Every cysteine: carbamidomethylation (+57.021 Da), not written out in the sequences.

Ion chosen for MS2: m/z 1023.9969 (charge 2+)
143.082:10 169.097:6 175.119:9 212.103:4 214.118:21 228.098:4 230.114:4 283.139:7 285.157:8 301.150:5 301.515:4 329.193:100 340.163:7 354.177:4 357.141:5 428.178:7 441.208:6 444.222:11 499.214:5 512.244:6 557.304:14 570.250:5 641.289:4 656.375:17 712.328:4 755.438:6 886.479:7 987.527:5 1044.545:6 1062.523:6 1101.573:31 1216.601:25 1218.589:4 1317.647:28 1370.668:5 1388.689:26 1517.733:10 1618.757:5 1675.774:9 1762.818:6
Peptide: AAAASGTEATDGGTMVVIDGPR (very high)
Mods: none; Formula: C83H139N25O33S; Calculated mass: 2045.9688 Da; Error: +5.1 ppm; Intensity explained: 86%
Ions assigned: y1 +R 175.119; y3 +GP 329.193; y4 +D 444.222; y5 +I 557.304; y6 +V 656.375; y7 +V 755.438; y8 +M 886.479; y9 +T 987.527; y10 +G 1044.545; y11 +G 1101.573; y12 +D 1216.601; y13 +T 1317.647; y14 +A 1388.689; y15 +E 1517.733; y16 +T 1618.757; y17 +G 1675.774; y18 +S 1762.818; b2 +AA 143.082; b3 +A 214.118; b4 +A 285.157; y14-H2O 1370.668; b5-H2O 354.177; b7-H2O 512.244; b8-H2O 641.289; b9-H2O 712.328; internal-AAS-H2O 212.103; internal-AAS 230.114; internal-AAAS 301.150

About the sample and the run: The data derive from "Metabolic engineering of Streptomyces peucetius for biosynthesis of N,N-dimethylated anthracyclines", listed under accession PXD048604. The sample originates from Streptomyces peucetius subsp. caesius. The industrial Streptomyces peucetius strain G001 was engineered with aclarubicin and rhodomycin pathway genes and a dnrS deletion to produce N,N-dimethylated anthracyclines. Label-free quantitative proteomics of the engineered strain MAG304, grown in E1 medium and harvested after 2, 3 or 4 days, was used to check whether the P450 DoxA is abundant enough. Proteolysis was carried out with trypsin. Tandem mass spectra were obtained on Q Exactive HF by means of HCD fragmentation.